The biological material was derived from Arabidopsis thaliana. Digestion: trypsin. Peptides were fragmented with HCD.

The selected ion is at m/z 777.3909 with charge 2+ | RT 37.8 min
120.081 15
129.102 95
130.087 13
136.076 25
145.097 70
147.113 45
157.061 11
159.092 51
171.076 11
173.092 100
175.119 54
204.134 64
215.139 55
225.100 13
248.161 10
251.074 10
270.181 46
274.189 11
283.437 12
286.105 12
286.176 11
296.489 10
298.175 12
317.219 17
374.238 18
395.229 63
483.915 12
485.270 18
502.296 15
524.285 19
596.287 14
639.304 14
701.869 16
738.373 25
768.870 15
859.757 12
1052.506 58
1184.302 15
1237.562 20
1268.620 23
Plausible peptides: {"TALTDNSIVDQGLGK, carrying a sodium ion in place of a proton (+21.982 Da) at an undetermined site": "strong"}
Protein: Large ribosomal subunit protein uL30w (RPL7D, Q9LHP1) | Residues: 163-177 | Species: Arabidopsis thaliana | Measured neutral mass: 1552.767 Da
Annotated peaks: 173.09 -> b2, 129.10 -> y1-H2O, 145.10 -> a2, 204.13 -> y2, 1052.51 -> b10, 215.14 -> internal LT, 147.11 -> y1, 738.37 -> y7, 1268.62 -> y12, 1237.56 -> b12, 374.24 -> y4, 485.27 -> y5-NH3, 317.22 -> y3, 502.30 -> y5, 768.87 -> precursor-NH3++, 639.30 -> y6, 130.09 -> y1-NH3, 286.18 -> b3